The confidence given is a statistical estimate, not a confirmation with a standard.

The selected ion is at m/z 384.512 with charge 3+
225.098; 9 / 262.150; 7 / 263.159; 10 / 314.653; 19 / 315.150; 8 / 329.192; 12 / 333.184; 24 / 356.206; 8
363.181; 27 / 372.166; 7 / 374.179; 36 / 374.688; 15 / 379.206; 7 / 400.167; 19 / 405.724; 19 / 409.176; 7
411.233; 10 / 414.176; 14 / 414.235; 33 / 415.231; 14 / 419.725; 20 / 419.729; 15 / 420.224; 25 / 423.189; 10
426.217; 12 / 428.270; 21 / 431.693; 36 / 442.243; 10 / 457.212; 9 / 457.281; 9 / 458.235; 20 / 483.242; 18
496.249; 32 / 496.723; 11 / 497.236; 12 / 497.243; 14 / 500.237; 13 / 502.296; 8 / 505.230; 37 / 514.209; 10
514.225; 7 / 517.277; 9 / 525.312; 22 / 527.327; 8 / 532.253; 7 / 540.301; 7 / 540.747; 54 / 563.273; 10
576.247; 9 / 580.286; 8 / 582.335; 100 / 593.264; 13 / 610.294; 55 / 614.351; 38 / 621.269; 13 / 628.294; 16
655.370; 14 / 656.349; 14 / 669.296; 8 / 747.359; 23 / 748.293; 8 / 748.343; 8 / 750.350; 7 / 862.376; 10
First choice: AAFDHNYASR
Estimated probability: 0.99
Modifications: none
Molecular formula: C50H70N16O16
Calculated mass: 1150.5156 Da
Bonds covered: 8 of 9
Stretches of unproven order: S9-R10
Ion assignments:
* 262.150 = y2
* 333.184 = y3
* 374.179 = y6^2
* 431.693 = y7^2
* 496.249 = y4
* 496.723 = y8-NH3^2
* 505.230 = y8^2
* 540.747 = y9^2
* 593.264 = y5-NH3
* 610.294 = y5
* 747.359 = y6
* 862.376 = y7

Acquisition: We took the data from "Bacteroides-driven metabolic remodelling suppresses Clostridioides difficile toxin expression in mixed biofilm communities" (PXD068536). Organism(s): Phocaeicola dorei CL02T00C15. The study asks how Bacteroides species change Clostridioides difficile toxin expression in mixed biofilms. Proteomics compares Phocaeicola (Bacteroides) dorei biofilms grown alone with biofilms co-cultured with C. difficile, three biological replicates each. Recorded for this sample: strain: CL02T00C15; medium: SAB+ broth. Cleaved with trypsin. What were the spectra measured on? timsTOF Pro.